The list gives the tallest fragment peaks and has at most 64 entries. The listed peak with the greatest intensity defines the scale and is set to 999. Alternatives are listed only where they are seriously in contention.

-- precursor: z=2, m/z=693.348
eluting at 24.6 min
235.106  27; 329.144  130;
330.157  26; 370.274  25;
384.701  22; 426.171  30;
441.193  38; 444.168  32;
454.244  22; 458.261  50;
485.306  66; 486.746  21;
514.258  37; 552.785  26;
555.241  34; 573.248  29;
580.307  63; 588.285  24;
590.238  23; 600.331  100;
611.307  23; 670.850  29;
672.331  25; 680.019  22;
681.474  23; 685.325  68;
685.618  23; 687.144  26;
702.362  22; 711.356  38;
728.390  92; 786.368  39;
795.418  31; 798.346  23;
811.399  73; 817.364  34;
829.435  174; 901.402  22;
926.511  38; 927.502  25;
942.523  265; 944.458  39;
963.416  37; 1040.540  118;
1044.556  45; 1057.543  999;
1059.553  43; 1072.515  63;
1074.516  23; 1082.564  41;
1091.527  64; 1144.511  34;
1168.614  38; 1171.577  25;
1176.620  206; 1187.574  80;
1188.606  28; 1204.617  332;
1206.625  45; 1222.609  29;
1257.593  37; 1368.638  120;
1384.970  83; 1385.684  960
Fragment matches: 329.144 -> y2, 444.168 -> y3, 786.368 -> y6, 901.402 -> y7, 1144.511 -> y9, 1257.593 -> y10, 370.274 -> b3, 485.306 -> b4, 600.331 -> b5, 728.390 -> b6, 829.435 -> b7, 942.523 -> b8, 1057.543 -> b9, 1204.617 -> b10, 426.171 -> y3-18, 711.356 -> b6-17, 1187.574 -> b10-17, 1176.620 -> a10, 1385.684 -> parent
Peptide: KLKDDQTLDFY - 0.99
Share of listed intensity explained: 67% | Backbone bonds with an ion: 10 of 10 | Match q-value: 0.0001 | Organism: Homo sapiens | Observed mass: 1384.681 Da | Order taken from the database: none

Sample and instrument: Sample: Homo sapiens. Recorded for this sample: material: pleural effusion cells; clinical group: epithelioid malignant pleural mesothelioma; extract: HLA class I peptides (W6/32 immunoprecipitation). The analysis was done without digesting the sample with a protease. Spectra were acquired on Bruker Daltonics timsTOF series.